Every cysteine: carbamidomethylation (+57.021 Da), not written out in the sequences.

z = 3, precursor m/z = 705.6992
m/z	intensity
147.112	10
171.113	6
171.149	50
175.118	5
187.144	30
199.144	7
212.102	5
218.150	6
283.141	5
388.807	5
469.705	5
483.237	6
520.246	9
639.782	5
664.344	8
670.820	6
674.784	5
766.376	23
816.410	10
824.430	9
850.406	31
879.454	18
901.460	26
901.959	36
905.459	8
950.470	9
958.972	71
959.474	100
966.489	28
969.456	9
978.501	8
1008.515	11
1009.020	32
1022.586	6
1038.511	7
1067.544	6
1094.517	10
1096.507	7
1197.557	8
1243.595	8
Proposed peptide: VVDGLGRPLDDKGEVENFR
Assignment confidence: very high, 99%
Calculated monoisotopic mass: 2114.0756 Da
Backbone bonds with an ion: 9 of 18
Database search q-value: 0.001
Protein match: EscN/YscN/HrcN family type III secretion system ATPase (fliI, A0A150WV79)
Species: Bdellovibrio bacteriovorus
Order taken from the database: G4-L5, G6-D11, G13-E14, E16-F18
Identified fragments:
* 171.149 = a2+
* 175.118 = y1+
* 199.144 = b2+
* 283.141 = y4++
* 664.344 = y5+
* 816.410 = y14++
* 850.406 = y7+
* 901.460 = y16++
* 901.959 = y16++ 13C
* 950.470 = y17-NH3++
* 958.972 = y17++
* 959.474 = y17++ 13C
* 978.501 = y8+
* 1008.515 = y18++
Probable second peptide in the scan: APNYSISGQFEAK (2+), giving y1+ 147.112, y2+ 218.150, y7+ 766.376, y8+ 879.454, y9+ 966.489, y11+ 1243.595

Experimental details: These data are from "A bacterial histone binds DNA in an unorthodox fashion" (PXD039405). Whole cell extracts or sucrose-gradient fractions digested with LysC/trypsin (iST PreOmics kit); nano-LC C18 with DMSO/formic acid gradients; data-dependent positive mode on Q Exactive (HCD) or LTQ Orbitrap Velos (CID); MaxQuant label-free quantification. Conditions of this sample: organism: Bdellovibrio bacteriovorus; material: cells; extract: whole cell extract; method: Q Exactive, HCD, 120 min gradient. Digestion: trypsin. Precursor fragmentation: HCD.